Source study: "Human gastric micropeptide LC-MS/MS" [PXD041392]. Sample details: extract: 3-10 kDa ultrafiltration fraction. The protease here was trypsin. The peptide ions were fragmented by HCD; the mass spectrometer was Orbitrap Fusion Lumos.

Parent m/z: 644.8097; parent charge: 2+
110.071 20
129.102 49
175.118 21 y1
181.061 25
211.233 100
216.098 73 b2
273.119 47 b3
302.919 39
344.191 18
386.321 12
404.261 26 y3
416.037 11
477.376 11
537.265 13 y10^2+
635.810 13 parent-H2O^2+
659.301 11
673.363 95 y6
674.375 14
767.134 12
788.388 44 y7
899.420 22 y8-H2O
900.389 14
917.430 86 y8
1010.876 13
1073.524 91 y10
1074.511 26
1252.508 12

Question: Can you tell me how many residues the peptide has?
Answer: Length: 12 residues.

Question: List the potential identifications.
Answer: SQGVEDGPDTKR
How sure: very strong
Close rivals: none in contention

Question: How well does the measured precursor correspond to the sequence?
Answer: Against the calculated m/z of 644.8100, the error is -0.5 ppm.

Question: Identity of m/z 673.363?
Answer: m/z 673.363 = y6; the last 6 residues (GPDTKR), charge 1+.

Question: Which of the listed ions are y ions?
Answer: y1, y3, y6, y7, y8 and y10.

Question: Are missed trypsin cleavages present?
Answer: Yes, 1; the enzyme did not cut after K11.